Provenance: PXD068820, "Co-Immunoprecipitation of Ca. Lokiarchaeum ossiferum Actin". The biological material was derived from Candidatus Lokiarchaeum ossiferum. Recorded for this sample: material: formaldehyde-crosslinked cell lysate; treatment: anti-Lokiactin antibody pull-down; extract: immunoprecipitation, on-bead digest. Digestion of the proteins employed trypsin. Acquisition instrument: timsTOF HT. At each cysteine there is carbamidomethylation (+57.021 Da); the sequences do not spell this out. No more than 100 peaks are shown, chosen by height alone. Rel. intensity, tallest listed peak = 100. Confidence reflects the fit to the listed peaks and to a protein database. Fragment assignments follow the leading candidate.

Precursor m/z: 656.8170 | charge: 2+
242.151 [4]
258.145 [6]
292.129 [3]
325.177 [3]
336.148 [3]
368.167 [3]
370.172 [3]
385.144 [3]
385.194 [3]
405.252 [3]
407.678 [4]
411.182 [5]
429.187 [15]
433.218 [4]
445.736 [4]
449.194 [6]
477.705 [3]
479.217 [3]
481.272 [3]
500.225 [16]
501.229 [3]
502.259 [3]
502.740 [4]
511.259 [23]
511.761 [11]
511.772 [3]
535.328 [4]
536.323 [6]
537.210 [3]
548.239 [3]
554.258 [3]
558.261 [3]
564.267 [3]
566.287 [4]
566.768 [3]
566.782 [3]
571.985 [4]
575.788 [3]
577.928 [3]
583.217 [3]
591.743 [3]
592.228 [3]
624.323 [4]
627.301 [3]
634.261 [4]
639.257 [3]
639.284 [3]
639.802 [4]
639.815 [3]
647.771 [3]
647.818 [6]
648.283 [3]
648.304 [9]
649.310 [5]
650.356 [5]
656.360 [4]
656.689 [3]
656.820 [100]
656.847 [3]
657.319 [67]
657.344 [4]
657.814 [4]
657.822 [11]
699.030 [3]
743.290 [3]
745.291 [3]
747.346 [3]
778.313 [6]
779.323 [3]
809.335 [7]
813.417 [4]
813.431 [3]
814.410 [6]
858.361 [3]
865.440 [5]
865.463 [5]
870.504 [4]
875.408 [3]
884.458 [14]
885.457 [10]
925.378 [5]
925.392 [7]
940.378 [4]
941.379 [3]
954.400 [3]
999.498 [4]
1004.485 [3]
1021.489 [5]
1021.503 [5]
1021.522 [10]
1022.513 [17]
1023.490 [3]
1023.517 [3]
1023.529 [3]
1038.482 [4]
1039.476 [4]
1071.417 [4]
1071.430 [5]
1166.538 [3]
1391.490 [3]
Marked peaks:
mz,ion
535.328,y4
650.356,y5 +D
813.417,y6 +Y
884.458,y7 +A
1021.503,y8 +H
511.259,y8^2
292.129,b2 +YQ
429.187,b3 +H
500.225,b4 +A
778.313,b6 +YD
925.378,b7 +F
1038.482,b8 +L
1166.538,b9 +Q
258.145,y2-NH3
1004.485,y8-NH3
502.259,y8-H2O^2
502.740,y8-NH3^2
566.287,y9-H2O^2
566.768,y9-NH3^2
411.182,b3-H2O
647.818,precursor-H2O^2
648.304,precursor-NH3^2
656.820,precursor^2
501.229,b4 M+1
511.761,y8^2 M+1
657.319,precursor^2 M+1
657.822,precursor^2 M+2
779.323,b6 M+1
885.457,y7 M+1
1039.476,b8 M+1
Ranking:
1. YQHAYDFLQK (0.99)
Mods: none | Precursor mass error: -4.1 ppm | Bonds covered: 8 of 9 | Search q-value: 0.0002 | Order not fixed by the main ion series: Y1-Q2